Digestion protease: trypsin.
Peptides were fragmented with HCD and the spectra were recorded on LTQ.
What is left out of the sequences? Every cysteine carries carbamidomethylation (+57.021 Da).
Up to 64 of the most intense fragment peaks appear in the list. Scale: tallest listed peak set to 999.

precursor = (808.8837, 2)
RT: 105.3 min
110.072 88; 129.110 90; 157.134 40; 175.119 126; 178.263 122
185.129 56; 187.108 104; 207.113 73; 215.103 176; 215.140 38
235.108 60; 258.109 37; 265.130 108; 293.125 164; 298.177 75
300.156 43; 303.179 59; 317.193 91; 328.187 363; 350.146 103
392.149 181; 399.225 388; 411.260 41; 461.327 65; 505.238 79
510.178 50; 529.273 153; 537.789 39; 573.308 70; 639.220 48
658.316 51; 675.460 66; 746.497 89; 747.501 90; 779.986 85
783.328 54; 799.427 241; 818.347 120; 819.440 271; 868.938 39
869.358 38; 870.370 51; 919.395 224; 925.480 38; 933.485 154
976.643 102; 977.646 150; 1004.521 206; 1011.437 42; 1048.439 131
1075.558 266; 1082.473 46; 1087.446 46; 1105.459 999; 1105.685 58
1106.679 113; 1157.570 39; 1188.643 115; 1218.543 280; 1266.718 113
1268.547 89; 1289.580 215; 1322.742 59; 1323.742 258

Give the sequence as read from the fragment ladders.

Given a precursor m/z of 808.8837 and a charge of 2+, the neutral mass equals 1615.753 Da.

y ions: C-terminus first, starting mass water plus a proton (19.018):
y1 175.119: +156.101 = R
y3 317.193: +142.074 = a gap consistent with A + A
y5 529.273: +212.080 = maybe D + P; order not shown
y6 658.316: +129.043 = E
y7 818.347: +160.031 = C(+57.02)
y8 919.395: +101.048 = T
y9 1048.439: +129.044 = E
y10 1105.459: +57.020 = G
y11 1218.543: +113.084 = L/I
y12 1289.580: +71.037 = A
From the final y ion to the full peptide (MH+): 327.18 = a gap, not read here

Stepping through the b ions from the N-terminus, beginning from a proton (1.007):
b2 215.103: +214.096 = maybe D + V; order not shown
b3 328.187: +113.084 = L/I
b4 399.225: +71.038 = A
b ion 799.427: +400.202 = a gap, not read here

These singly charged ions give only part of the sequence: [gap 214.096]LALGETCE[gap 212.080][gap 142.074]R. Read L as L or I.

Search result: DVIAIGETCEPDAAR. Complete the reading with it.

214.096: DV, 214.095 by calculation
212.080: PD, 212.080 by calculation
142.074: AA, 142.074 by calculation
The peptide's calculated mass is 1615.751 Da.

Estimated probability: 99%
Annotated peaks:
ion	m/z
internal IA-CO	157.134
y1	175.119
internal IA	185.129
a2	187.108
b2	215.103
internal DAA	258.109
internal IGE	300.156
y3	317.193
b3	328.187
b4	399.225
y5	529.273
y6	658.316
b8	799.427
y7	818.347
y8	919.395
y9	1048.439
y10-H2O	1087.446
y10	1105.459
y11	1218.543
y12	1289.580